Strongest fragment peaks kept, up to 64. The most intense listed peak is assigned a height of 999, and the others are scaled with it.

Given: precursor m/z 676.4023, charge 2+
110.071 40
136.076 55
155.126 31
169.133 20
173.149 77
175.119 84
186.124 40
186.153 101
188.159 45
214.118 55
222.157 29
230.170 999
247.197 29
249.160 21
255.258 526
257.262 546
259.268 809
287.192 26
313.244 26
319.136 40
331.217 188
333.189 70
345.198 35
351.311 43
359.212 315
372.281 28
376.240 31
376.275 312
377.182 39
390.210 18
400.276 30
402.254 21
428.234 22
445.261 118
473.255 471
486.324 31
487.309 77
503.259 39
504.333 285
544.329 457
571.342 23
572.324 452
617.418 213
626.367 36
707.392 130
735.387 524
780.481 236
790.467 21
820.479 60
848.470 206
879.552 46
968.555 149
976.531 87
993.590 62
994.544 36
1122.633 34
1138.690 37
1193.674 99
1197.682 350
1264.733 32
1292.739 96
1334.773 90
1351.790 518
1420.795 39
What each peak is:
ion	m/z
Y immonium	136.076
int. NV-28	186.124
int. NV	214.118
whole tag	230.170
a1	331.217
b1	359.212
y1	376.275
int. NVY	377.182
a2	445.261
b2	473.255
y2-18	486.324
y2-17	487.309
y2	504.333
a3	544.329
b3	572.324
y3	617.418
a4	707.392
b4	735.387
y4	780.481
a5	820.479
b5	848.470
y5	879.552
b6	976.531
y6	993.590
parent	1351.790
Plausible peptides:
- (+229.16)-ENVYIQK(+229.16) (confidence 99%)
Modifications: a TMT 6/10/11-plex tag on the N-terminus and a TMT 6/10/11-plex tag on K7; Elemental formula: C56[13C]8H104N12[15N]2O17; Theoretical neutral mass: 1350.7913 Da; Bond coverage: 6 of 6; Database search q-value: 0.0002; From protein: ATPase inhibitor (KIW84_066175, A0A9D4WF23); Location: 43-49; Species: Pisum sativum; Measured neutral mass: 1350.790 Da
Another precursor seems to contribute: (+229.16)-DHEK(+229.16)PVQQVIAEM(+15.99)TNGGVDR (4+, m/z 675.11): y1 175.119, y5 503.259, b4 968.555, b7 1292.739, b8 1420.795

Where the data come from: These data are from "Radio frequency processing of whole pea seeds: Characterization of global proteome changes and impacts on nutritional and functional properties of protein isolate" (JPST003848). Sample: Lathyrus oleraceus subsp. oleraceus. Recorded for this sample: material: seed protein isolate. Proteolysis: trypsin. The peptides were measured on Q Exactive.